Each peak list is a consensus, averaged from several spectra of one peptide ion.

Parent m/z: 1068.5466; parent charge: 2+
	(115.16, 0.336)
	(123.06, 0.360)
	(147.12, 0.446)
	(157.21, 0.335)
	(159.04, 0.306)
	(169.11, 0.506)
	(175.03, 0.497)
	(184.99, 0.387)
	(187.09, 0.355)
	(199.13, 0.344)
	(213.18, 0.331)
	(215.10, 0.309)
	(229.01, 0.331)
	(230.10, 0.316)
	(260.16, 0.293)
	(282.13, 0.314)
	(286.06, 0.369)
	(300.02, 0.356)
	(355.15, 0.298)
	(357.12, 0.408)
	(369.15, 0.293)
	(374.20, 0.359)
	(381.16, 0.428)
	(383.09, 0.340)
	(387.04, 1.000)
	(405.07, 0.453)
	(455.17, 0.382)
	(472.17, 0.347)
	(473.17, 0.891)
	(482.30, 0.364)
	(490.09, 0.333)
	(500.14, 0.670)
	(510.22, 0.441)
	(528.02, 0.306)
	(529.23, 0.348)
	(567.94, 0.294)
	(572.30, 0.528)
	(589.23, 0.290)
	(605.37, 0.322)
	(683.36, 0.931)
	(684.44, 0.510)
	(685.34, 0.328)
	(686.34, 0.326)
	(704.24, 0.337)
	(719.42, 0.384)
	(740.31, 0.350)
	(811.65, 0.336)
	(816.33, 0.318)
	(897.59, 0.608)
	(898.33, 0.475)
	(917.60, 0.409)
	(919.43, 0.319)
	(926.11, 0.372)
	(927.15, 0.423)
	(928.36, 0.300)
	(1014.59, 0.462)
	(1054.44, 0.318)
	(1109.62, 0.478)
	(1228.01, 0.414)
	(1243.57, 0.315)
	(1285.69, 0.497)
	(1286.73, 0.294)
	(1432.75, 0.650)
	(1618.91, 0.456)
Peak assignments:
y1	147.12
immonium W	159.04
b2	175.03
y2	260.16
b3-H2O	286.06
y3	374.20
b4	405.07
y4	473.17
y9 2+	529.23
y5	572.30
b6	704.24
y11	1285.69
y11 iso1	1286.73
y12	1432.75
y13	1618.91
Call: SSETIWFIDEDQLVVNLK, 99%
Modified residues: none
Molecular formula: C97H150N22O32
Cleavages seen: 11 of 17
Stretches of unproven order: E3-T4, I8-D9, E10-L13

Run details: Species: Zea mays. Fragmentation = HCD. Fragment masses are of low resolution, good to about 0.5 m/z.